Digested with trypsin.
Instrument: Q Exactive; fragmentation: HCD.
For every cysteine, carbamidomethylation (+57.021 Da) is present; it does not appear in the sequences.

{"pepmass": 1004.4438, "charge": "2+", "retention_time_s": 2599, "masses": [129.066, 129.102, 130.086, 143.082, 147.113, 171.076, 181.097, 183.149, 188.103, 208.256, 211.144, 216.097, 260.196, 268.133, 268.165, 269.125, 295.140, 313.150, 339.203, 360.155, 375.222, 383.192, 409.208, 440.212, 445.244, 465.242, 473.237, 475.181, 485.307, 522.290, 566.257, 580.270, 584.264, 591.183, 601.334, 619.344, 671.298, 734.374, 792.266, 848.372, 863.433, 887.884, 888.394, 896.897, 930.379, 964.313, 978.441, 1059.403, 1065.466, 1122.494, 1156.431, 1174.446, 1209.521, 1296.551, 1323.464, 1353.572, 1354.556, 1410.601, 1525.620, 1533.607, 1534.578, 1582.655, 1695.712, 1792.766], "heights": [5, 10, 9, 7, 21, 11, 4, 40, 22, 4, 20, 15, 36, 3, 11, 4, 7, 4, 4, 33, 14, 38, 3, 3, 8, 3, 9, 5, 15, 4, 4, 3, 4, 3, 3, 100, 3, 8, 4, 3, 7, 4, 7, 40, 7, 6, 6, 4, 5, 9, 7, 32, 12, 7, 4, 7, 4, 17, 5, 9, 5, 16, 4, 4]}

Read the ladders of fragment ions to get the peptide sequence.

The precursor at m/z 1004.4438, charge 2+, has a neutral mass of 2006.873 Da.

Stepping through the y ions from the C-terminus, beginning from water plus a proton (19.018):
y1 147.113: +128.095 = K
y2 260.196: +113.083 = L/I
y3 375.222: +115.026 = D
y4 522.290: +147.068 = F
y5 619.344: +97.054 = P
y6 734.374: +115.030 = D
y8 978.441: +244.067 = a gap consistent with D + E
y9 1065.466: +87.025 = S
y10 1122.494: +57.028 = G
y11 1209.521: +87.027 = S
y12 1296.551: +87.030 = S
y13 1353.572: +57.021 = G
y14 1410.601: +57.029 = G
y15 1525.620: +115.019 = D
y16 1582.655: +57.035 = G
From the last y ion to the whole peptide (MH+): 425.23 = an unread stretch

b ladder (N-terminus first), start = proton (1.007):
b2 216.097: +215.090 = a gap consistent with N + T, or Q + S
b3 313.150: +97.053 = P

From b 313.150, y 1582.655 and the neutral mass: 113.08 = L/I

These singly charged ions give only part of the sequence: [215.090 Da]PLGDGGSSGS[244.067 Da]DPFDLK. Any L could be I.

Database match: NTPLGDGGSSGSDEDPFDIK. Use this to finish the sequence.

NT accounts for the 215.090 gap (calc. 215.091).
DE accounts for the 244.067 gap (calc. 244.070).
Its calculated mass is 2006.871 Da, and the precursor gives 2006.873.

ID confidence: 99%
Identified fragments: 147.113 -> y1+; 260.196 -> y2+; 375.222 -> y3+; 522.290 -> y4+; 619.344 -> y5+; 734.374 -> y6+; 978.441 -> y8+; 1065.466 -> y9+; 1122.494 -> y10+; 1209.521 -> y11+; 1296.551 -> y12+; 1353.572 -> y13+; 1410.601 -> y14+; 1525.620 -> y15+; 1582.655 -> y16+; 1695.712 -> y17+; 848.372 -> y17++; 1792.766 -> y18+; 896.897 -> y18++; 216.097 -> b2+; 313.150 -> b3+; 129.102 -> y1-H2O+; 130.086 -> y1-NH3+; 601.334 -> y5-H2O+; 887.884 -> y18-H2O++; 888.394 -> y18-NH3++; 295.140 -> b3-H2O+; 409.208 -> b4-NH3+; 465.242 -> b5-H2O+; 580.270 -> b6-H2O+; 188.103 -> a2+; 183.149 -> int. PL-CO; 211.144 -> int. PL; 268.165 -> int. PLG; 360.155 -> int. DPF; 383.192 -> int. PLGD; 440.212 -> int. PLGDG; 473.237 -> int. PFDI; 475.181 -> int. DPFD